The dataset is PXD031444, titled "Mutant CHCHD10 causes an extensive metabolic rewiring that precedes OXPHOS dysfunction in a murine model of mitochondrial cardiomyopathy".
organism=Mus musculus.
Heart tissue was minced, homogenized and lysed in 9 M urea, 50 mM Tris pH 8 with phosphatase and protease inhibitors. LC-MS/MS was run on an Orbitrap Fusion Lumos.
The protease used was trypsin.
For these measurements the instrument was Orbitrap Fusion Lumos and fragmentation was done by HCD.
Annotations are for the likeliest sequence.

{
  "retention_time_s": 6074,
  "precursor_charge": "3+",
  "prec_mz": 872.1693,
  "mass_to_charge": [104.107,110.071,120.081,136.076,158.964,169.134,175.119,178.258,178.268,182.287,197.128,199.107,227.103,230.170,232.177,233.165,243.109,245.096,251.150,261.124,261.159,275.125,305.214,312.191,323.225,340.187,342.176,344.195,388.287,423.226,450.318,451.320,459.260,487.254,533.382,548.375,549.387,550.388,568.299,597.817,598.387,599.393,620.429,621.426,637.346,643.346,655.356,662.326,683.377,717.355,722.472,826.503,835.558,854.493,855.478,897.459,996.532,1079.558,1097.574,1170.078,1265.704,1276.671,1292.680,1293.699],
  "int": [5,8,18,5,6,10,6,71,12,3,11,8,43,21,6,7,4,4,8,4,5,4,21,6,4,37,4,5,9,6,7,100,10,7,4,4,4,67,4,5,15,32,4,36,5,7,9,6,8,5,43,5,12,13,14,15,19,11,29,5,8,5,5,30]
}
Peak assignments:
451.320	y1 +K(tmtpro)
550.388	y2 +V
621.426	y3 +A
722.472	y4 +T
835.558	y5 +L
251.150	b2 +IH
655.356	b6
897.459	b8 +NQ
996.532	b9 +V
1097.574	b10 +T
597.817	b11++ +P
1293.699	b12 +V
637.346	b6-H2O
1079.558	b10-H2O
1276.671	b12-NH3
1265.704	a12
169.134	int(PV-CO)
197.128	int(PV)
199.107	int(TP)
227.103	int(PE)
233.165	int(LF-CO)
243.109	int(NQ)
261.159	int(LF)
340.187	int(PEL)
342.176	int(VNQ)
423.226	int(PVPE)
487.254	int(PELF)
683.377	int(PVPELF)
110.071	immonium H
120.081	immonium F
305.214	tag ion
Putative IDs:
1. IHGFTVNQVTPVPELFLTAVK(tmtpro) - 99%
PTMs: a TMTpro tag on K21
Calculated mass: 2613.4855 Da
Mass error: +0.2 ppm
Bond coverage: 12 of 20
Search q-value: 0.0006
Organism: Mus musculus